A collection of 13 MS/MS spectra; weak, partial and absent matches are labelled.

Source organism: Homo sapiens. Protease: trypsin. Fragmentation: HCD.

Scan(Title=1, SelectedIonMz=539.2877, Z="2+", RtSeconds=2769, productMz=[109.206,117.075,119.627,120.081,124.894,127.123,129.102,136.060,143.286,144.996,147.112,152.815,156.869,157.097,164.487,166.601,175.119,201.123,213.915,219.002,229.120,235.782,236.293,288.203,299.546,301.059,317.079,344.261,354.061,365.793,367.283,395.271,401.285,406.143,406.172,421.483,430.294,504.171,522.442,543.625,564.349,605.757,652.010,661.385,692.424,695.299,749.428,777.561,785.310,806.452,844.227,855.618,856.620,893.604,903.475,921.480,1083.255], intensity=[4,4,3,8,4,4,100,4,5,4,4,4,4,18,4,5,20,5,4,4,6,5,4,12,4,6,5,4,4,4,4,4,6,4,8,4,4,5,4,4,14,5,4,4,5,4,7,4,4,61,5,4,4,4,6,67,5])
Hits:
  [Carbamyl]-IDGGQYILR (prob. 99%)
Theoretical neutral mass: 1076.5615 Da; Share of listed intensity explained: 60%; Organism: Homo sapiens; Precursor neutral mass: 1076.561 Da; Residues whose order the peaks leave open: G4-Q5
Assigned peaks: y1 (175.12); y2 (288.20); y3 (401.29); y4 (564.35); y6 (749.43); y7 (806.45); y8 (921.48); b1 (157.10); a1 (129.10); internal GGQY (406.17)

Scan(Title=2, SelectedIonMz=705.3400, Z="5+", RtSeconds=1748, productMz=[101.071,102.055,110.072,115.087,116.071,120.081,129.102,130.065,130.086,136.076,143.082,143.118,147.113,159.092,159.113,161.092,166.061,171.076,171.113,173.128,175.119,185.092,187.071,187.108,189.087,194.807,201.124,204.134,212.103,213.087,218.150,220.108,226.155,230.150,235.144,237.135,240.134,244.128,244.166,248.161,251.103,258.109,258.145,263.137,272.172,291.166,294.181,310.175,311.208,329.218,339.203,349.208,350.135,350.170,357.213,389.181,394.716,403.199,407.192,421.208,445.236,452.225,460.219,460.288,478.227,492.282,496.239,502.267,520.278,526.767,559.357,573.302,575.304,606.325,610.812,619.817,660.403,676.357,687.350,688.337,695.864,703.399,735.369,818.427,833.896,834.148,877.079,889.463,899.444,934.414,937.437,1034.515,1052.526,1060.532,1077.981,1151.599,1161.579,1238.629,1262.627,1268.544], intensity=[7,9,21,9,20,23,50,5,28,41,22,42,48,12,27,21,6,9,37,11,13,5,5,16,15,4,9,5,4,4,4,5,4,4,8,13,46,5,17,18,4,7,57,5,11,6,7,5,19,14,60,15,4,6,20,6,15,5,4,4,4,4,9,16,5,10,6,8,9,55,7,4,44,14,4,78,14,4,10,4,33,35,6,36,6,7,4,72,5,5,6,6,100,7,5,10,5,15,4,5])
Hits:
  [Carbamyl]-DTKTYMLAFDVNDEKNWGLSVYADKPETTK (prob. 85%)
  something unlisted (prob. 15%)
Theoretical neutral mass: 3521.6661 Da; Share of listed intensity explained: 67%; Organism: Homo sapiens; Precursor neutral mass: 3521.664 Da; Residues whose order the peaks leave open: D1-G18, P26-E27
Assigned peaks: y1 (147.11); y2 (248.16); y3 (349.21); y5 (575.30); y6 (703.40); y7 (818.43); y8 (889.46); y8^2 (445.24); y9 (1052.53); y9^2 (526.77); y10 (1151.60); y11 (1238.63); y11^2 (619.82); y12^2 (676.36); y1-H2O (129.10); y1-NH3 (130.09); y2-H2O (230.15); y2-NH3^2 (116.07); y9-H2O (1034.52); y11-H2O^2 (610.81); y13-H2O^2 (695.86); b18-NH3^2 (1077.98); internal GL-CO (143.12); internal SV-CO (159.11); internal GL (171.11); internal LS-CO (173.13); internal AD (187.07); internal SV (187.11); internal LS (201.12); internal KP (226.16); internal VY-CO (235.14); internal EK-H2O (240.13); internal DK (244.13); internal EK (258.15); internal VY (263.14); internal YAD (350.14); internal SVY (350.17); internal GLSV (357.21); internal SVYA (421.21); internal YADK (478.23); immonium E (102.06); immonium F (120.08); immonium Y (136.08); immonium W (159.09)

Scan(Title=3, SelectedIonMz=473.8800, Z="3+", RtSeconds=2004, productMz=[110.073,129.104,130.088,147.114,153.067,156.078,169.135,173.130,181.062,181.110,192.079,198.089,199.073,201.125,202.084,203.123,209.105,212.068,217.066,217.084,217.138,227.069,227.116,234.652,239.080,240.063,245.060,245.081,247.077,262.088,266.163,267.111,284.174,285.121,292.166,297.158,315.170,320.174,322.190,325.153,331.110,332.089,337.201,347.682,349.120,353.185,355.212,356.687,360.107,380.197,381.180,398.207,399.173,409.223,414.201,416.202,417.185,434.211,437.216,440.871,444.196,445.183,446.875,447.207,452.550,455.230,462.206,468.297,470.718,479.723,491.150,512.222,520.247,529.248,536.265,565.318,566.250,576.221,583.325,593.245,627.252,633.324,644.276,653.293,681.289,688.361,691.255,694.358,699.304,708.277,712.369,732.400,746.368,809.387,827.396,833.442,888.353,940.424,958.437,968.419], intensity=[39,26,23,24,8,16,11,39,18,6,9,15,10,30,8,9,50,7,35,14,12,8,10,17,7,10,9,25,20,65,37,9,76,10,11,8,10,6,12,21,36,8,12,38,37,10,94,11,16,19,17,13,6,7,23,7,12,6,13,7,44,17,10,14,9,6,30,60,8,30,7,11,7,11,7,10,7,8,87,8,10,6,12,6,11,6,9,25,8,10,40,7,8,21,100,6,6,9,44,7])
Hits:
  M[Oxidation]NSLMDEDIAHK (prob. 90%)
Theoretical neutral mass: 1418.6170 Da; Share of listed intensity explained: 78%; Organism: Homo sapiens; Precursor neutral mass: 1418.618 Da; Residues whose order the peaks leave open: M1-N2
Assigned peaks: y1 (147.11); y2 (284.17); y3 (355.21); y4 (468.30); y4^2 (234.65); y5 (583.33); y5^2 (292.17); y6 (712.37); y6^2 (356.69); y7 (827.40); y7^2 (414.20); y8 (958.44); y8^2 (479.72); y9^2 (536.27); b2 (262.09); b3 (349.12); b4 (462.21); b5 (593.25); b6 (708.28); y1-H2O (129.10); y1-NH3 (130.09); y2-H2O (266.16); y3-H2O (337.20); y5-H2O (565.32); y6-H2O (694.36); y6-H2O^2 (347.68); y7-H2O (809.39); y8-H2O (940.42); y8-H2O^2 (470.72); b2-CH4SO (198.09); b2-NH3 (245.06); b3-CH4SO (285.12); b3-H2O (331.11); b4-CH4SO (398.21); b4-H2O (444.20); b4-NH3 (445.18); b5-CH4SO (529.25); b5-NH3 (576.22); b6-CH4SO (644.28); b8-CH4SO (888.35); a4 (434.21); precursor-CH4SO^3 (452.55); internal SL-CO (173.13); internal AH-CO (181.11); internal SL (201.13); internal NS (202.08); internal AH (209.11); internal DE-CO (217.08); internal DE-H2O (227.07); internal DE (245.08); internal MD (247.08); internal NSL-H2O (297.16); internal NSL (315.17); internal IAH (322.19); internal DED (360.11); internal DIAH (437.22); internal MDED (491.15); immonium H (110.07)

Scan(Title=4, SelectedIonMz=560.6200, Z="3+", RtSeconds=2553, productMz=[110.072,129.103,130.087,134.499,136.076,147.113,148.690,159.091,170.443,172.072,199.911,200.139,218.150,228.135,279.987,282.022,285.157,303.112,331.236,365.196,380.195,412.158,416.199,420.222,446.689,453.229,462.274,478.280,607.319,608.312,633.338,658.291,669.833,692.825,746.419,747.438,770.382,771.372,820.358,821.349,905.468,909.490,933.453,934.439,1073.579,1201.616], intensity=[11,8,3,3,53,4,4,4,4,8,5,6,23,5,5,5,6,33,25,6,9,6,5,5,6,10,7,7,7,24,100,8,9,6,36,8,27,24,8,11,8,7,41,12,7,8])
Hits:
  IN[Deamidated]IHEYYLGNMLAK (prob. 75%)
  INIHEYYLGNMLAK as its M+1 isotope (prob. 25%)
Organism: Homo sapiens; Precursor neutral mass: 1678.838 Da
Assigned peaks, taking the likeliest candidate: y1 (147.11); y2 (218.15); y3 (331.24); y4 (462.27); y6 (633.34); y7 (746.42); y8 (909.49); y11^2 (669.83); b5 (608.31); b6 (771.37); b7 (934.44); y1-H2O (129.10); y1-NH3 (130.09); y2-H2O (200.14); y7-NH3^2 (365.20); internal GN (172.07); internal LGN (285.16); internal GNM (303.11); internal IHE (380.20); internal LGNM (416.20); immonium H (110.07); immonium Y (136.08)

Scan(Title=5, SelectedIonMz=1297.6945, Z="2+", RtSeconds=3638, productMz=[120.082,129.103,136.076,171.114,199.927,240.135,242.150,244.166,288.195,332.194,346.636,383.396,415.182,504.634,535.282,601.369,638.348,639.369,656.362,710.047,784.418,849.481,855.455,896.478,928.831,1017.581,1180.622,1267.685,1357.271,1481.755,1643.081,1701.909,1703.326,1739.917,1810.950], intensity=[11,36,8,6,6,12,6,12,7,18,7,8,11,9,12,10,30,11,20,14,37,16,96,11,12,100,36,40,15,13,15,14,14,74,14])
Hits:
  LGDEKLQAPMALFYPATFGIVGQK (prob. 90%)
Theoretical neutral mass: 2593.3614 Da; Share of listed intensity explained: 75%; Organism: Homo sapiens; Precursor neutral mass: 2593.374 Da; Residues whose order the peaks leave open: L1-G2, D3-E4, K5-L6, P9-L12, P15-A16, T17-F18, G19-V21, G22-K24
Assigned peaks: y3 (332.19); y6 (601.37); y8 (849.48); y10 (1017.58); y11 (1180.62); y16 (1739.92); y17 (1810.95); b2 (171.11); b4 (415.18); b6 (656.36); b7 (784.42); b8 (855.46); b12 (1267.69); y1-H2O (129.10); b6-H2O (638.35); internal LQ (242.15); immonium F (120.08); immonium Y (136.08)

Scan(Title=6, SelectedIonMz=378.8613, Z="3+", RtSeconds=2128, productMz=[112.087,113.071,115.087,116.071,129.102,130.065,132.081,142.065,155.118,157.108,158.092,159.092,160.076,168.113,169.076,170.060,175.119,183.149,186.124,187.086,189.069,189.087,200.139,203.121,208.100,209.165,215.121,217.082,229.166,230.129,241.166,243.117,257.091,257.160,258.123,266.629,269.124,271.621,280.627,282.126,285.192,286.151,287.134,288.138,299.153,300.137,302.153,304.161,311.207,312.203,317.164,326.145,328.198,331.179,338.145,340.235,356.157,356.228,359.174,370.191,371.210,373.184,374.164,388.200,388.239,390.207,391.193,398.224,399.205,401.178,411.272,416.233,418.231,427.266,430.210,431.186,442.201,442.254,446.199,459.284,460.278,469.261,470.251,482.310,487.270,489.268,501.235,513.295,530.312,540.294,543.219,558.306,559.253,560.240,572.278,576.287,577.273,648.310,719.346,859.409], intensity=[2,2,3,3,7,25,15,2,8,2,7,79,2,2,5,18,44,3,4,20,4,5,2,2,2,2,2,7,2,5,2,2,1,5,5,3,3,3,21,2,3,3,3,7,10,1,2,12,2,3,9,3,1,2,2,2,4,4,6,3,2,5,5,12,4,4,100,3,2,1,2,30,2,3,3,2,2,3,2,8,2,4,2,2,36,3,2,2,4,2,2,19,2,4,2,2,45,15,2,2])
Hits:
  KGMVAAWSQ[Deamidated]R (prob. 99%)
Theoretical neutral mass: 1133.5652 Da; Share of listed intensity explained: 68%; Organism: Homo sapiens; Precursor neutral mass: 1133.562 Da; Residues whose order the peaks leave open: K1-G2
Assigned peaks: y1 (175.12); y2 (304.16); y3 (391.19); y4 (577.27); y5 (648.31); y6 (719.35); b2 (186.12); b3 (317.16); b4 (416.23); b5 (487.27); b6 (558.31); y1-H2O (157.11); y1-NH3 (158.09); y2-H2O (286.15); y2-NH3 (287.13); y3-NH3 (374.16); y4-NH3 (560.24); y4-NH3^2 (280.63); b2-H2O (168.11); b3-H2O (299.15); b3-NH3 (300.14); b4-H2O (398.22); b4-NH3 (399.21); b5-H2O (469.26); b6-H2O (540.29); a4 (388.24); a6 (530.31); precursor-NH3^3 (373.18); internal GM (189.07); internal SQ[Deamidated]-CO (189.09); internal SQ[Deamidated] (217.08); internal AW-CO (230.13); internal AW (258.12); internal GMV (288.14); internal MVA (302.15); internal GMVA (359.17); immonium R-NH3 (112.09); immonium W (159.09)

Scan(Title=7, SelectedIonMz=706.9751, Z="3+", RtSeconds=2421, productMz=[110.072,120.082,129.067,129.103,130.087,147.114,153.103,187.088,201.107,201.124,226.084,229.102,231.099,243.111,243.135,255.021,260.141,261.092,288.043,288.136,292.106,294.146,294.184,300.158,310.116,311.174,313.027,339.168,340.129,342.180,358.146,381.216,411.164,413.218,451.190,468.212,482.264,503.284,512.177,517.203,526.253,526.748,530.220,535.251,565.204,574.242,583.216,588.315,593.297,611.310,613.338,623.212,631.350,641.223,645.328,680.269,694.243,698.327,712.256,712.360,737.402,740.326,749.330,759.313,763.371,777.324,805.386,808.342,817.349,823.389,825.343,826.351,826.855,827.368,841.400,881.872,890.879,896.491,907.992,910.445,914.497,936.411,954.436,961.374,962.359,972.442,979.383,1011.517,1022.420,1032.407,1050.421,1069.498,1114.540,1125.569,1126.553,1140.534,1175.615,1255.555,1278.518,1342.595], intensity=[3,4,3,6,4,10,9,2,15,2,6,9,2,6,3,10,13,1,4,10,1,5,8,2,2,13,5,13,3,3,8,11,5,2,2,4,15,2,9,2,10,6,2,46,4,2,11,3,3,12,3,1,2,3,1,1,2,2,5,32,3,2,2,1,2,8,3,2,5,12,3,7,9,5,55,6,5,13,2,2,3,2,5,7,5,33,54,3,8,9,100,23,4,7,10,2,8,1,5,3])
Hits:
  [Gln->pyro-Glu]-QNLEGDHSDAPMETETSFK (prob. 99%)
Theoretical neutral mass: 2117.8848 Da; Share of listed intensity explained: 74%; Organism: Homo sapiens; Precursor neutral mass: 2117.903 Da; Residues whose order the peaks leave open: Q1-N2, G5-D6
Assigned peaks: y1 (147.11); y2 (294.18); y3 (381.22); y4 (482.26); y5 (611.31); y6 (712.36); y7 (841.40); y8 (972.44); y9 (1069.50); y9^2 (535.25); y10 (1140.53); y11 (1255.56); y12 (1342.60); y13^2 (740.33); y15^2 (826.35); y16^2 (890.88); b2 (226.08); b3 (339.17); b4 (468.21); b7 (777.32); b9 (979.38); b10 (1050.42); b11^2 (574.24); b12 (1278.52); y1-H2O (129.10); y1-NH3 (130.09); y5-H2O (593.30); y7-H2O (823.39); y8-H2O (954.44); y15-H2O^2 (817.35); y16-H2O^2 (881.87); b4-NH3 (451.19); b7-H2O (759.31); b9-H2O (961.37); b9-NH3 (962.36); b10-H2O (1032.41); b10-NH3^2 (517.20); a3 (311.17); a7 (749.33); a10 (1022.42); internal PM-CO (201.11); internal PM (229.10); internal ET (231.10); internal LE (243.14); internal ME (261.09); internal LEG (300.16); internal GDH (310.12); internal DHS (340.13); internal PME (358.15); internal HSDA (411.16); immonium H (110.07); immonium F (120.08); y15^2+i (826.86)

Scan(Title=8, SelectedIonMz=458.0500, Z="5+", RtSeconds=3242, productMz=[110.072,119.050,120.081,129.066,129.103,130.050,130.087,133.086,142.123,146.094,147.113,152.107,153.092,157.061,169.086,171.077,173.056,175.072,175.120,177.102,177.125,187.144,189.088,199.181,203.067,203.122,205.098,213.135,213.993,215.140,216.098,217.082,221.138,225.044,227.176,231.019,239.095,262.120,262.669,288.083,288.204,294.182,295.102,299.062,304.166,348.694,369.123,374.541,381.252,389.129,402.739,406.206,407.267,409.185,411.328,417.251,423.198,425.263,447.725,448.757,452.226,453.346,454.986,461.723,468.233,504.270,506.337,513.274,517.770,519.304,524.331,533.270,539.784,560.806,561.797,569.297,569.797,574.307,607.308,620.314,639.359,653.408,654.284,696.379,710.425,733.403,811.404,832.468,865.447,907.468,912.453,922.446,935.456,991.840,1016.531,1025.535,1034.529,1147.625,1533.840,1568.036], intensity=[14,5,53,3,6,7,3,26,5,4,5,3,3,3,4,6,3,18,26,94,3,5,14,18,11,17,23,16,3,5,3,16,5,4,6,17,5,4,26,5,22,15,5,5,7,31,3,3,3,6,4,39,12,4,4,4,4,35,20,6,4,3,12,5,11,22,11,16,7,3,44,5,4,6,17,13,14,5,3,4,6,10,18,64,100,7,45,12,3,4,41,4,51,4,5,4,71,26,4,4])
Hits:
  DSSQVHPLAVLLLTDGDVHIR as its M+1 isotope (prob. 90%)
Theoretical neutral mass: 2284.2175 Da; Share of listed intensity explained: 56%; Organism: Homo sapiens; Precursor neutral mass: 2285.214 Da (M+1 peak); Residues whose order the peaks leave open: D1-S2, S3-H6, P7-A9
Assigned peaks: y1 (175.12); y2 (288.20); y3 (425.26); y3^2 (213.14); y4 (524.33); y4^2 (262.67); y5 (639.36); y6 (696.38); y6^2 (348.69); y7 (811.40); y7^2 (406.21); y8 (912.45); y9 (1025.54); y9^2 (513.27); b2 (203.07); b6 (654.28); b9 (935.46); b9^2 (468.23); b10 (1034.53); b10^2 (517.77); b11 (1147.63); b11^2 (574.31); y8-H2O^2 (447.73); y9-H2O^2 (504.27); y10-H2O^2 (560.81); a2 (175.07); a9 (907.47); internal DG (173.06); internal LT-CO (187.14); internal TD-CO (189.09); internal LL-CO (199.18); internal LT (215.14); internal SQ (216.10); internal TD (217.08); internal LL (227.18); internal DGD (288.08); internal PLAV (381.25); internal TDGD (389.13); internal GDVH (409.19); internal SQVH (452.23); immonium H (110.07)

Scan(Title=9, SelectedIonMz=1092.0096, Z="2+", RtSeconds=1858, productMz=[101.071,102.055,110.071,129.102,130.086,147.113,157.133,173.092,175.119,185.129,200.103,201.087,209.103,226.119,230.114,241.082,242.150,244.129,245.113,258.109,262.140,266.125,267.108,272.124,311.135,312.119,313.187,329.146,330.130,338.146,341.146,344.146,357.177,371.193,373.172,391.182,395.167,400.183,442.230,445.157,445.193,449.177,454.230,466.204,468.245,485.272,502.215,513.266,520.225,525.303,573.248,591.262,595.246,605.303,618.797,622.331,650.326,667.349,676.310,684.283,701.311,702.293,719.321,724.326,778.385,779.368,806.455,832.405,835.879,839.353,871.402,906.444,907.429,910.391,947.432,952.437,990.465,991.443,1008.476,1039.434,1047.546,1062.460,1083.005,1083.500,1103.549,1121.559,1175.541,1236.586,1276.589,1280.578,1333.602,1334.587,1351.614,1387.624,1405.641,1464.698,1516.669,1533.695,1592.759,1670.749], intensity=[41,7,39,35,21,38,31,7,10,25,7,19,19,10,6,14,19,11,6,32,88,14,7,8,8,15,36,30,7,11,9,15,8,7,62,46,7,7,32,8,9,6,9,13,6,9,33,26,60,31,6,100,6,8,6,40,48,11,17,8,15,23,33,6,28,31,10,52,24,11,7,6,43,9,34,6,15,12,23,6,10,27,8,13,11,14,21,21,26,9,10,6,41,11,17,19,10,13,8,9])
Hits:
  ALQEAHQQ[Deamidated]TLDDLQAEEDK (prob. 95%)
Theoretical neutral mass: 2182.0026 Da; Share of listed intensity explained: 87%; Precursor neutral mass: 2182.005 Da; Residues whose order the peaks leave open: A1-L2
Assigned peaks: y1 (147.11); y2 (262.14); y3 (391.18); y4 (520.23); y5 (591.26); y6 (719.32); y7 (832.41); y8 (947.43); y9 (1062.46); y10 (1175.54); y11 (1276.59); y12 (1405.64); y13 (1533.70); y14 (1670.75); y14^2 (835.88); y15^2 (871.40); b2 (185.13); b3 (313.19); b4 (442.23); b5 (513.27); b6 (650.33); b7 (778.39); b8 (907.43); b9 (1008.48); b10 (1121.56); b11 (1236.59); b11^2 (618.80); b12 (1351.61); b12^2 (676.31); b13 (1464.70); b14 (1592.76); y1-H2O (129.10); y1-NH3 (130.09); y2-H2O (244.13); y2-NH3 (245.11); y3-H2O (373.17); y4-H2O (502.22); y5-H2O (573.25); y6-H2O (701.31); y6-NH3 (702.29); y12-H2O (1387.62); y13-NH3 (1516.67); b9-H2O (990.47); b9-NH3 (991.44); b10-H2O (1103.55); b12-H2O (1333.60); b12-NH3 (1334.59); b17-H2O^2 (952.44); a2 (157.13); a5 (485.27); a6 (622.33); precursor-H2O^2 (1083.01); precursor-NH3^2 (1083.50); internal EA-CO (173.09); internal QA (200.10); internal EA (201.09); internal AH (209.10); internal QE-CO (230.11); internal LQ (242.15); internal QE (258.11); internal HQ (266.13); internal QEA-H2O (311.14); internal AEE-H2O (312.12); internal QEA (329.15); internal AEE (330.13); internal EAH (338.15); internal LDD (344.15); internal DLQ (357.18); internal LQE (371.19); internal HQQ[Deamidated] (395.17); internal AEED (445.16); internal TLDD (445.19); internal QEAH (466.20); immonium Q (101.07); immonium E (102.06); immonium H (110.07)

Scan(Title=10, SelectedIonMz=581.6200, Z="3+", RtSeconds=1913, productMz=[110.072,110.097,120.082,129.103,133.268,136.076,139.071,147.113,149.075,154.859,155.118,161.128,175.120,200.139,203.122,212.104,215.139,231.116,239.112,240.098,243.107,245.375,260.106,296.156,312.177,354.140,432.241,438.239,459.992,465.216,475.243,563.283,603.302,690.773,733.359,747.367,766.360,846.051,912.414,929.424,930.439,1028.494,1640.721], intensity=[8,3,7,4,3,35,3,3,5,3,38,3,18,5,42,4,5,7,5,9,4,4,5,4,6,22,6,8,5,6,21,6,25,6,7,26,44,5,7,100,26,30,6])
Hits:
  VMQQNLVYYQYHR as its M+1 isotope (prob. 85%)
  something unlisted (prob. 15%)
Theoretical neutral mass: 1740.8406 Da; Share of listed intensity explained: 59%; Organism: Homo sapiens; Precursor neutral mass: 1741.838 Da (M+1 peak); Residues whose order the peaks leave open: V1-M2, Q3-L6
Assigned peaks: y1 (175.12); y2 (312.18); y3 (475.24); y4 (603.30); y5 (766.36); y6 (929.42); y6^2 (465.22); y7 (1028.49); b2 (231.12); a2 (203.12); internal QN (243.11); internal MQ (260.11); immonium H (110.07); immonium Y (136.08)

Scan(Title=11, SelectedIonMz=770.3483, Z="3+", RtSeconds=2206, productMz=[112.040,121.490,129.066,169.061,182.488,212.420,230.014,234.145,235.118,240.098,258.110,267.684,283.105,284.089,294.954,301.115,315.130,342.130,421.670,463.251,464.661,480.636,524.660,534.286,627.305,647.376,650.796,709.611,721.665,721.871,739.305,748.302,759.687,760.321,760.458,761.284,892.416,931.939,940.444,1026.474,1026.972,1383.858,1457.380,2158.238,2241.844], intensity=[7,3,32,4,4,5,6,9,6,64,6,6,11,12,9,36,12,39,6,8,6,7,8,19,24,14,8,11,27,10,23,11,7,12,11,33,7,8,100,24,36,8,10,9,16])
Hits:
  [Acetyl]-SQGDPEDPHDEHYLLATQSK (prob. 90%)
Theoretical neutral mass: 2308.0244 Da; Share of listed intensity explained: 53%; Organism: Homo sapiens; Precursor neutral mass: 2308.023 Da; Residues whose order the peaks leave open: S1-Q2, P5-Y13, T17-Q18, S19-K20
Assigned peaks: y2 (234.15); y4 (463.25); y5 (534.29); y6 (647.38); y7 (760.46); y16^2 (940.44); y18^2 (1026.47); b2 (258.11); b3 (315.13); y16-NH3^2 (931.94); b2-H2O (240.10); internal QGD (301.12); internal DPE (342.13); y18^2+i (1026.97)

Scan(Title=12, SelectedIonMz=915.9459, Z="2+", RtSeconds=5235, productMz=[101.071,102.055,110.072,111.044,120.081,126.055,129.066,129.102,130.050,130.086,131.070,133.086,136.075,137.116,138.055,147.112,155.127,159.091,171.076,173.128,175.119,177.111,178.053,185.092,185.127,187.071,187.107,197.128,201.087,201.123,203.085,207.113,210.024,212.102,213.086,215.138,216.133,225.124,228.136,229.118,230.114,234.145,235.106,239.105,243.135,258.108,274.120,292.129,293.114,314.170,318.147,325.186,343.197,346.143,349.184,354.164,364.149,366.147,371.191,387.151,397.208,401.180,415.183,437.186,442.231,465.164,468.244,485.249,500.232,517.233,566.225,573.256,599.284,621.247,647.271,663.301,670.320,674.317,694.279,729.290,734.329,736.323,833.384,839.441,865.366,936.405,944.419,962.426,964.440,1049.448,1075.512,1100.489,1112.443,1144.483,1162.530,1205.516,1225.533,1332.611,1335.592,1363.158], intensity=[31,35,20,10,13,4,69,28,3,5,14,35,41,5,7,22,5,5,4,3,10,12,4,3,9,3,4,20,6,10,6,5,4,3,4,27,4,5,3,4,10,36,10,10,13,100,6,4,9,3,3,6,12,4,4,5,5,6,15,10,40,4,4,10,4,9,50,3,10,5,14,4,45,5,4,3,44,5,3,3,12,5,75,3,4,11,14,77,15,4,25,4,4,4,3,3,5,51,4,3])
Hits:
  [Carbamyl]-AEVRGAEIEYAMAYSK (prob. 90%)
Theoretical neutral mass: 1829.8618 Da; Share of listed intensity explained: 54%; Organism: Homo sapiens; Precursor neutral mass: 1829.877 Da; Residues whose order the peaks leave open: A1-R4, G5-E7
Assigned peaks: y1 (147.11); y2 (234.15); y3 (397.21); y4 (468.24); y5 (599.28); y6 (670.32); y7 (833.38); y8 (962.43); y9 (1075.51); y12 (1332.61); y1-H2O (129.10); y1-NH3 (130.09); y2-H2O (216.13); y8-H2O (944.42); internal GAE (258.11); internal AMA (274.12); internal AEI (314.17); internal EYA (364.15); internal YAM (366.15); internal GAEI (371.19); internal YAMA (437.19); immonium E (102.06); immonium Y (136.08)

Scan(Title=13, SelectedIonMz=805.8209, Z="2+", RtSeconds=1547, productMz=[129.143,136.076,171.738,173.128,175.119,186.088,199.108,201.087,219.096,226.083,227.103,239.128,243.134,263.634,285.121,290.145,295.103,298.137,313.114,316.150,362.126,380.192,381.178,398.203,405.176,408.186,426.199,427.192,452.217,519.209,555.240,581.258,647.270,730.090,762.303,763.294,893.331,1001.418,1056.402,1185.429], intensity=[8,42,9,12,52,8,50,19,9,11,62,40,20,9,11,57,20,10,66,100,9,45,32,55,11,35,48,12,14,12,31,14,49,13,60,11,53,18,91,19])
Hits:
  [Gln->pyro-Glu]-QNSLEYMDQNDDR (prob. 99%)
Theoretical neutral mass: 1609.6315 Da; Share of listed intensity explained: 59%; Organism: Homo sapiens; Precursor neutral mass: 1609.627 Da; Residues whose order the peaks leave open: Q1-N2
Assigned peaks: y1 (175.12); y2 (290.15); y3 (405.18); y4 (519.21); y5 (647.27); y6 (762.30); y7 (893.33); y8 (1056.40); y9 (1185.43); b2 (226.08); b3 (313.11); b4 (426.20); b5 (555.24); b3-H2O (295.10); b4-H2O (408.19); a3 (285.12); a4 (398.20); internal LE (243.13); immonium Y (136.08)